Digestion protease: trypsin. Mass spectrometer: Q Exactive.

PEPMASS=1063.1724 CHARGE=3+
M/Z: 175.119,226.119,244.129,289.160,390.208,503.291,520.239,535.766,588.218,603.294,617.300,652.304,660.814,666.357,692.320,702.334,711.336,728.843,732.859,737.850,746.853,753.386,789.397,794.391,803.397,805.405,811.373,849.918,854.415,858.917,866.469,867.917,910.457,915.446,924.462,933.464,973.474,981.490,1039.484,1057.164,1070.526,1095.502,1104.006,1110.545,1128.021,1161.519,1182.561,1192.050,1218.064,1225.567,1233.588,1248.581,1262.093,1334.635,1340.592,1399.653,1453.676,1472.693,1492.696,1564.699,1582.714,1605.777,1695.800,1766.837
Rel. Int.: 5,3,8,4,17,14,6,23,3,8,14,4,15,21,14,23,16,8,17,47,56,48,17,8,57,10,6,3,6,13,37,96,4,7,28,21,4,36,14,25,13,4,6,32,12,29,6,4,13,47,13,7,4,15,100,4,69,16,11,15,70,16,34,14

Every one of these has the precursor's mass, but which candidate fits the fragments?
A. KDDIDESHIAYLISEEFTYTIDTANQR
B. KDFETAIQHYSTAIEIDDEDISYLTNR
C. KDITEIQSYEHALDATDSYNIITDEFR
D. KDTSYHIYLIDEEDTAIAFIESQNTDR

B fits best. Matching the b and y ions to the spectrum gives 4 for A, 42 for B, 4 for C and 3 for D.

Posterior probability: 99%
Peak identities:
175.12,y1
226.12,b2-H2O
244.13,b2
289.16,y2
390.21,y3
503.29,y4
520.24,b4
535.77,b9++
617.30,b10++
652.30,b11-NH3++
660.81,b11++
666.36,y5
692.32,b6
702.33,b12-H2O++
711.34,b12++
737.85,b13-H2O++
746.85,b13++
753.39,y6
794.39,b14-H2O++
803.40,b14++
805.41,b7
858.92,b15-H2O++
866.47,y7
867.92,b15++
915.45,b8-H2O
924.46,b16++
933.46,b8
981.49,y8
1039.48,b18++
1057.16,parent-H2O+++
1070.53,b9
1095.50,b19-NH3++
1104.01,b19++
1110.55,y9
1128.02,y19++
1161.52,b20++
1192.05,y20++
1218.06,b21++
1225.57,y10
1233.59,b10
1248.58,y21++
1334.64,y23++
1340.59,y11
1399.65,b24++
1453.68,y12
1472.69,y25++
1492.70,b13
1564.70,y13-H2O
1582.71,y13
1605.78,b14
1695.80,y14
1766.84,y15